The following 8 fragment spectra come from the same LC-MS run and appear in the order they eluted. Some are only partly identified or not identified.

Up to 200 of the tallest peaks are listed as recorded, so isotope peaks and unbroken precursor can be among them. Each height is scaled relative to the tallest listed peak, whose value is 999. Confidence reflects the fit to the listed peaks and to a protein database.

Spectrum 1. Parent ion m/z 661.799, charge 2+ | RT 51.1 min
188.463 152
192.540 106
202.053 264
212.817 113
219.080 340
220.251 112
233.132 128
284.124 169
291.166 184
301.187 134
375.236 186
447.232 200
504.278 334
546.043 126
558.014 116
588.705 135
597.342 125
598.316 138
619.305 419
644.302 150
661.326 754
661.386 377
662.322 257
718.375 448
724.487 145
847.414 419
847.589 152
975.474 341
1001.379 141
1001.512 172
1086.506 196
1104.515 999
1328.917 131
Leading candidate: AM[Oxidation]EQEVDESIR - near certain, 99%
Molecular formula: C52H87N15O23S
Peak identities: 219.08: b2; 284.12: b3-CH4SO; 375.24: y3; 504.28: y4; 619.31: y5; 718.38: y6; 847.41: y7; 975.47: y8; 1086.51: y9-H2O; 1104.52: y9

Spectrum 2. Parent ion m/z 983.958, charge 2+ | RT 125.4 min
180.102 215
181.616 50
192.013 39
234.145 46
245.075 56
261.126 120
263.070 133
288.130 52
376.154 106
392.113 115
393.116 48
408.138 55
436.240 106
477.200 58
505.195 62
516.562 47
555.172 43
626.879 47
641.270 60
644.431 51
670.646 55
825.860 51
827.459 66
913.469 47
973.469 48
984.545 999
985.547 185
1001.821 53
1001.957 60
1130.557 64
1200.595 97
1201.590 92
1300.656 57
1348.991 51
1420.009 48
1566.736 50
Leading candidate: IM[Oxidation]DEYVAGVSTWYTTSK - very likely, 90%
Molecular formula: C88H131N19O30S
Peak identities: 234.15: y2; 261.13: b2; 376.15: b3; 392.11: int. M[Oxidation]DE; 393.12: int. M[Oxidation]DE M+1; 408.14: int. DEY; 436.24: y4; 477.20: a4; 505.20: b4; 555.17: int. M[Oxidation]DEY; 973.47: y8; 1200.60: y11; 1201.59: y11 M+1

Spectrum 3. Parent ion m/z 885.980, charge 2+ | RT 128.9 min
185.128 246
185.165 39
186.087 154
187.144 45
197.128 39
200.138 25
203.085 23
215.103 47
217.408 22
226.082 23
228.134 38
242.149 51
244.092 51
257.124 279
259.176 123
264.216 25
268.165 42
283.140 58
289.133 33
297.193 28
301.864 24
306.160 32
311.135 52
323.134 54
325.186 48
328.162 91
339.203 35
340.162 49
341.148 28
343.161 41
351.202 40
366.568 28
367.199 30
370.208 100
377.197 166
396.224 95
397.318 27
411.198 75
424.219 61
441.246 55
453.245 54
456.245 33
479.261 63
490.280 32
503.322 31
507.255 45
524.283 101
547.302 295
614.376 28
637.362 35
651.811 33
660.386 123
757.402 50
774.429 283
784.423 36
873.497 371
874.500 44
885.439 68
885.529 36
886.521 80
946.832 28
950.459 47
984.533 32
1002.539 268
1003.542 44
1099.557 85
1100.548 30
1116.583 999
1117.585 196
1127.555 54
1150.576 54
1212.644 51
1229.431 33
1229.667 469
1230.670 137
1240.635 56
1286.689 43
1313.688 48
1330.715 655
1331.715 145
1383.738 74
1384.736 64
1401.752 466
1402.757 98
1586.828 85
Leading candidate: LAGQATINEVNIGIAMR - near certain, 99%
Molecular formula: C75H131N23O24S
Peak identities: 185.13: b2; 186.09: int. GQ; 200.14: int. IN-CO; 203.09: int. AM; 226.08: int. NE-H2O; 228.13: int. IN; 242.15: b3; 244.09: int. NE; 257.12: int. AGQ; 289.13: y2-NH3; 306.16: y2; 328.16: int. AGQA; 343.16: int. NEV; 370.21: b4; 377.20: y3; 424.22: b5-NH3; 441.25: b5; 456.25: int. INEV; 490.28: y4; 524.28: b6-H2O; 547.30: y5; 637.36: b7-H2O; 660.39: y6; 757.40: y7-NH3; 774.43: y7; 873.50: y8; 874.50: y8 M+1; 984.53: y9-H2O; 1002.54: y9; 1003.54: y9 M+1; 1099.56: y10-NH3; 1116.58: y10; 1117.59: y10 M+1; 1212.64: y11-NH3; 1229.67: y11; 1230.67: y11 M+1; 1313.69: y12-NH3; 1330.72: y12; 1331.72: y12 M+1; 1383.74: y13-H2O; 1384.74: y13-H2O M+1; 1401.75: y13; 1402.76: y13 M+1; 1586.83: y15

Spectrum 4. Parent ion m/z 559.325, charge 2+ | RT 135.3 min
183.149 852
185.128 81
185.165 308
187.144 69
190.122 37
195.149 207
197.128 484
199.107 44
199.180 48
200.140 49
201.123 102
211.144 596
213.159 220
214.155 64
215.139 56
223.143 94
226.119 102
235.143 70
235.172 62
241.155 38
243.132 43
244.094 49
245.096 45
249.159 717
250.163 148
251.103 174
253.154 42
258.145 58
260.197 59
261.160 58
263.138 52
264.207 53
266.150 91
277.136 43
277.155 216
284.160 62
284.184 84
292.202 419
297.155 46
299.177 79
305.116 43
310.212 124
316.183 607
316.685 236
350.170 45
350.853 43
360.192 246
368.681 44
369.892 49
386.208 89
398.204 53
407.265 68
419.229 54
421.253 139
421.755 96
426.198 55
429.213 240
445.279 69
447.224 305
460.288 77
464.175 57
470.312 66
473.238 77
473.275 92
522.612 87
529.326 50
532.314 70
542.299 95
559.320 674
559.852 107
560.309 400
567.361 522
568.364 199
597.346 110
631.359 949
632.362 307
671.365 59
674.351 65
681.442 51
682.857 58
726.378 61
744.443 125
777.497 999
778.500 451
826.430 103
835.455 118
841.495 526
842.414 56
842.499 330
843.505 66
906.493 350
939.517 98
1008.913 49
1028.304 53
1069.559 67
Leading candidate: YLPLPM[Oxidation]IVR - very likely, 90%
Molecular formula: C53H88N12O12S
Peak identities: 249.16: a2; 250.16: a2 M+1; 277.16: b2; 284.18: y5-CH4SO 2+; 316.18: y5 2+; 316.69: y5 2+ M+1; 360.19: int. M[Oxidation]IV; 421.25: y7 2+; 421.76: y7 2+ M+1; 470.31: y4-CH4SO; 567.36: y5-CH4SO; 568.36: y5-CH4SO M+1; 631.36: y5; 632.36: y5 M+1; 744.44: y6; 777.50: y7-CH4SO; 778.50: y7-CH4SO M+1; 841.50: y7; 842.50: y7 M+1; 843.51: y7 M+2

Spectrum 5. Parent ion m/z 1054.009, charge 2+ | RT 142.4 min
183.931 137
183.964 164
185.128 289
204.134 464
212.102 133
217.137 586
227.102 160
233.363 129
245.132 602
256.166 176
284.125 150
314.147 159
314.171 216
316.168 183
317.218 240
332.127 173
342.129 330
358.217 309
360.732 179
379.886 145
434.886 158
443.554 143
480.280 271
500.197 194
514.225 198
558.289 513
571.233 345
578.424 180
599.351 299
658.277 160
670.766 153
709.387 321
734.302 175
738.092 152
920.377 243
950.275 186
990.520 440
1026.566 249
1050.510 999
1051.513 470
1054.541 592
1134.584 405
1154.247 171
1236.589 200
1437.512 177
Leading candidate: MLLAEANQWPEDSAAYLGK - near certain, 99%
Molecular formula: C94H143N23O30S
Peak identities: 185.13: int. LA; 204.13: y2; 217.14: a2; 227.10: int. PE; 245.13: b2; 314.15: int. ANQ; 314.17: int. LAE; 317.22: y3; 342.13: int. PED; 358.22: b3; 480.28: y4; 500.20: int. PEDSA; 571.23: int. PEDSAA; 709.39: y7; 1050.51: y10; 1051.51: y10 M+1; 1236.59: y11

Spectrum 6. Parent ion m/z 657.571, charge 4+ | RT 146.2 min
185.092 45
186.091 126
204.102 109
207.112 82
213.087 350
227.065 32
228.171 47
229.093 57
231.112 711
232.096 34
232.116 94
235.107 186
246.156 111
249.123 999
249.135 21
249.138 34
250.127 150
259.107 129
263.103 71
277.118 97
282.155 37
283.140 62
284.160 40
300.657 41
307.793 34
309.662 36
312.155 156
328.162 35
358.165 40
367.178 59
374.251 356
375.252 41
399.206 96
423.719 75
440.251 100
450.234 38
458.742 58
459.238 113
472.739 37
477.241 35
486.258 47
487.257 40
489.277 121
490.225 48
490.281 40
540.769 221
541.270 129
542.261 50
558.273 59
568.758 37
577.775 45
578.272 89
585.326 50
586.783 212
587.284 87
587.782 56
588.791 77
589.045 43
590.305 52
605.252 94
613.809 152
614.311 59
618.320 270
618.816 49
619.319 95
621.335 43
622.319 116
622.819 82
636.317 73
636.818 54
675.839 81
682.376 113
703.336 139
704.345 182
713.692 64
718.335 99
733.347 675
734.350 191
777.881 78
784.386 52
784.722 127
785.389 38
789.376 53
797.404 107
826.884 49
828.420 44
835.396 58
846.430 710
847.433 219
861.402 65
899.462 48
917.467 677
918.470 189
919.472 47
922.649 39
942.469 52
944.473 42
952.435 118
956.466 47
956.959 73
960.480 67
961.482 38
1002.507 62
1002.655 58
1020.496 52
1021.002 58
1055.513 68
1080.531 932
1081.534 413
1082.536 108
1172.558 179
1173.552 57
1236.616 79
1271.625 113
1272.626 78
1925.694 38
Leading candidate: EFPDVKLEDFGNGVYALDEDARK - near certain, 99%
Molecular formula: C117H175N29O40
Peak identities: 185.09: int. PD-CO; 207.11: int. YA-CO; 213.09: int. PD; 228.17: int. VK; 229.09: int. GNG; 235.11: int. YA; 249.12: a2; 250.13: a2 M+1; 259.11: b2-H2O; 263.10: int. DF; 277.12: b2; 300.66: y5-H2O 2+; 309.66: y5 2+; 312.16: int. PDV; 328.16: int. GNGV; 367.18: y6 2+; 374.25: y3; 375.25: y3 M+1; 423.72: y7 2+; 440.25: int. PDVK; 450.23: y8-H2O 2+; 459.24: y8 2+; 486.26: int. KLED; 489.28: y4; 490.28: y4 M+1; 540.77: y9 2+; 541.27: y9 2+ M+1; 590.31: y10 2+; 618.32: y5; 619.32: y5 M+1; 675.84: y12 2+; 682.38: int. PDVKLE; 704.35: y13 2+; 713.69: y19 3+; 733.35: y6; 734.35: y6 M+1; 777.88: y14 2+; 784.39: y21 3+; 784.72: y21 3+ M+1; 826.88: y15-NH3 2+; 828.42: y7-H2O; 835.40: y15 2+; 846.43: y7; 847.43: y7 M+1; 899.46: y8-H2O; 917.47: y8; 918.47: y8 M+1; 919.47: y8 M+2; 956.47: y17 2+; 956.96: y17 2+ M+1; 1020.50: y18 2+; 1021.00: y18 2+ M+1; 1055.51: b9-H2O; 1080.53: y9; 1081.53: y9 M+1; 1082.54: y9 M+2; 1236.62: y11

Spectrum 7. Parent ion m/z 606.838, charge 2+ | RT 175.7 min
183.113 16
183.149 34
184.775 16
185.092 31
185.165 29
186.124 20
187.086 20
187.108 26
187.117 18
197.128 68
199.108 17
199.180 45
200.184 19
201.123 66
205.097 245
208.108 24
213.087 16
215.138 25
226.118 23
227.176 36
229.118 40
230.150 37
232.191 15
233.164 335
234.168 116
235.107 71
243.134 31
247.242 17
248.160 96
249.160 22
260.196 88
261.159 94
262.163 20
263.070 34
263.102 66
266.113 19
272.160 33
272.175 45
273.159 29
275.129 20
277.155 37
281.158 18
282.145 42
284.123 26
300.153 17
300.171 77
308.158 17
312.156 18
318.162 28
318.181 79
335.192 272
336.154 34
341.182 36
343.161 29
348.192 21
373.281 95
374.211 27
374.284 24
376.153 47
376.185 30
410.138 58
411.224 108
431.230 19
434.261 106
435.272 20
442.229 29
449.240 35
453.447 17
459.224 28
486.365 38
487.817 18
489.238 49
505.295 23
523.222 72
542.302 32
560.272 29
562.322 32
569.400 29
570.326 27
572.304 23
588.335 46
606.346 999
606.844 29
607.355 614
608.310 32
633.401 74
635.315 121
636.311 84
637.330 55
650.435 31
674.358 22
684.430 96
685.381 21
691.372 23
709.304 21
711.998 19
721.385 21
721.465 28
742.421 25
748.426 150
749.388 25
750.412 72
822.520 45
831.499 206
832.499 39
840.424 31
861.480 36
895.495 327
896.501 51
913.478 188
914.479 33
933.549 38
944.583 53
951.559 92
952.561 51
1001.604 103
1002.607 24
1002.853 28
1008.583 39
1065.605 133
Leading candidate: FGLFDM[Oxidation]ILIK - near certain, 99%
Molecular formula: C59H93N11O14S
Peak identities: 187.09: b2-H2O; 205.10: b2; 260.20: y2; 300.17: b3-H2O; 318.18: b3; 373.28: y3; 374.21: int. M[Oxidation]IL; 374.28: y3 M+1; 376.15: int. DM[Oxidation]I; 376.19: int. LFD; 410.14: int. FDM[Oxidation]; 486.37: y4; 489.24: int. DM[Oxidation]IL; 523.22: int. LFDM[Oxidation]; 569.40: y5-CH4SO; 633.40: y5; 684.43: y6-CH4SO; 709.30: b6-H2O; 748.43: y6; 831.50: y7-CH4SO; 832.50: y7-CH4SO M+1; 895.50: y7; 896.50: y7 M+1; 944.58: y8-CH4SO; 1001.60: y9-CH4SO; 1002.61: y9-CH4SO M+1; 1008.58: y8; 1065.61: y9

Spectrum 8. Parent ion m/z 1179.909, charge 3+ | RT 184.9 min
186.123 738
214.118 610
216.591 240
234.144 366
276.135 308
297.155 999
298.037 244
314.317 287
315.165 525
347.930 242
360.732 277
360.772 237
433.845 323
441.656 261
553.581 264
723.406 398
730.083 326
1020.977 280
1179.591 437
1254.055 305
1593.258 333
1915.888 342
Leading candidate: NVTLTFQNIDSFEIGLSDIDHYYEYLGGVSK - toss-up, 60%
Peak identities: 186.12: a2; 214.12: b2; 234.14: y2; 276.14: int. FQ; 297.16: b3-H2O; 315.17: b3; 723.41: y7; 1915.89: y17

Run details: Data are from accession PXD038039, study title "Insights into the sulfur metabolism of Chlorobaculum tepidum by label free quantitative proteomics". organism=Chlorobaculum tepidum TLS. Experimental condition: material: whole cell lysate; time: 20 hours post incubation. enzyme=trypsin. Fragmentation technique: HCD.